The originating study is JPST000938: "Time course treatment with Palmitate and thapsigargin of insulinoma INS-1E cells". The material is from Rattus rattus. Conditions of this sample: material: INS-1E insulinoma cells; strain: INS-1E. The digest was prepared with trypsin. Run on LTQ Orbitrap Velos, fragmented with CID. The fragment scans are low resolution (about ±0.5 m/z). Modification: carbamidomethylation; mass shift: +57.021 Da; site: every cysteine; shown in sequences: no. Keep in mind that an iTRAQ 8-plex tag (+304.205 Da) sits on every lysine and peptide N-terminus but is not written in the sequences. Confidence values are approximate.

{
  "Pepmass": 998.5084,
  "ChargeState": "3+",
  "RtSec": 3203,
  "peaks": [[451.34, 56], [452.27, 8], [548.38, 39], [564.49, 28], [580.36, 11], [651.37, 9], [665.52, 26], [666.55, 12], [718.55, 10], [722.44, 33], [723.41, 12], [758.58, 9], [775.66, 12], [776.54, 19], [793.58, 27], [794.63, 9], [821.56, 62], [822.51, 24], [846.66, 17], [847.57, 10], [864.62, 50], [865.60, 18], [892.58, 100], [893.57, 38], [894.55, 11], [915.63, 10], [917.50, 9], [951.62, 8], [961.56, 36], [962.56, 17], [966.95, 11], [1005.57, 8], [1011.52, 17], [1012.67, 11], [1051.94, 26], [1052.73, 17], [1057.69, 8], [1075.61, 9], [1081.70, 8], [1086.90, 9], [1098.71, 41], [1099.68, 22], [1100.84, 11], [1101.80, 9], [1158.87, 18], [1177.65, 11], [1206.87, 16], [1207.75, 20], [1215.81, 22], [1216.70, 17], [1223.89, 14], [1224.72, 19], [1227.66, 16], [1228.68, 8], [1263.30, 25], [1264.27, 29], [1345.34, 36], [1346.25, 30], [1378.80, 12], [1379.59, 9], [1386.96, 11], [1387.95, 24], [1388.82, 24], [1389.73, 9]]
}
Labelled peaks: 451.34 y1; 452.27 y1 iso1; 564.49 y2; 580.36 b3; 651.37 b4; 665.52 y3; 666.55 y3 iso1; 722.44 b5; 723.41 b5 iso1; 776.54 y4-NH3; 793.58 y4; 794.63 y4 iso1; 821.56 b6; 822.51 b6 iso1; 864.62 y5; 892.58 b7; 893.57 b7 iso1; 951.62 a8; 961.56 b8-H2O; 962.56 b8-H2O iso1; 1081.70 y7-NH3; 1098.71 y7; 1099.68 y7 iso1; 1177.65 b10; 1206.87 b21-H2O++; 1207.75 y20++; 1215.81 b21++; 1227.66 y8; 1228.68 y8 iso1; 1263.30 b22-H2O++; 1378.80 b12
First choice: AGM(+15.99)AAVASPTSNCDLESFAQTLK (0.99)
Modified residues: oxidation on M3; Chemical formula: C113[13C]14H209N33[15N]2O43S2; Calculated mass: 2992.5095 Da; Precursor mass error: -2.1 ppm; Matched intensity: 60%; Neutral mass: 2992.503 Da; Order not fixed by the main ion series: A1-M3, S8-T10, S11-N12, C13-L15, S17-F18